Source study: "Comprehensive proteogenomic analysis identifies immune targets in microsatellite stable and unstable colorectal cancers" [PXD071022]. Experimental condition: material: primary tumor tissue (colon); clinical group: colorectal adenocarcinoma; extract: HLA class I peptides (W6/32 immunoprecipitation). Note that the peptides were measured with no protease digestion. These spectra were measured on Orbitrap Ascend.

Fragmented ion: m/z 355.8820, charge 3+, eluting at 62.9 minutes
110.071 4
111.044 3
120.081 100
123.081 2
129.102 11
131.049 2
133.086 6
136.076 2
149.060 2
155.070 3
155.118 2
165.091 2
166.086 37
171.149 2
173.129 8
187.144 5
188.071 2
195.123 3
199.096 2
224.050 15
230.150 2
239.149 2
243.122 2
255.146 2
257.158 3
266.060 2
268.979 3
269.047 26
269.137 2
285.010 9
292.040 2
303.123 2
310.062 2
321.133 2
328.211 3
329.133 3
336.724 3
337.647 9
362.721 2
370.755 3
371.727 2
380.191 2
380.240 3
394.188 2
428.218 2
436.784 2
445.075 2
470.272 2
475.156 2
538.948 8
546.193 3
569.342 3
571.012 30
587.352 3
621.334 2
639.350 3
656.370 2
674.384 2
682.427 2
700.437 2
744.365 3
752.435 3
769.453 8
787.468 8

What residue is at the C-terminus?
F = phenylalanine.

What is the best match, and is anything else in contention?
KTKQTISLF
Conf.: 0.99

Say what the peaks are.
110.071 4 unassigned
111.044 3 unassigned
120.081 100 Imm-F
123.081 2 unassigned
129.102 11 unassigned
131.049 2 unassigned
133.086 6 unassigned
136.076 2 unassigned
149.060 2 unassigned
155.070 3 unassigned
155.118 2 unassigned
165.091 2 unassigned
166.086 37 y1
171.149 2 unassigned
173.129 8 unassigned
187.144 5 unassigned
188.071 2 unassigned
195.123 3 unassigned
199.096 2 unassigned
224.050 15 unassigned
230.150 2 b2
239.149 2 unassigned
243.122 2 unassigned
255.146 2 unassigned
257.158 3 unassigned
266.060 2 unassigned
268.979 3 unassigned
269.047 26 unassigned
269.137 2 unassigned
285.010 9 unassigned
292.040 2 unassigned
303.123 2 unassigned
310.062 2 unassigned
321.133 2 unassigned
328.211 3 unassigned
329.133 3 unassigned
336.724 3 unassigned
337.647 9 unassigned
362.721 2 unassigned
370.755 3 unassigned
371.727 2 unassigned
380.191 2 unassigned
380.240 3 unassigned
394.188 2 unassigned
428.218 2 unassigned
436.784 2 unassigned
445.075 2 unassigned
470.272 2 unassigned
475.156 2 unassigned
538.948 8 unassigned
546.193 3 unassigned
569.342 3 b5-H2O
571.012 30 unassigned
587.352 3 b5
621.334 2 unassigned
639.350 3 unassigned
656.370 2 unassigned
674.384 2 unassigned
682.427 2 b6-H2O
700.437 2 b6
744.365 3 unassigned
752.435 3 unassigned
769.453 8 b7-H2O
787.468 8 b7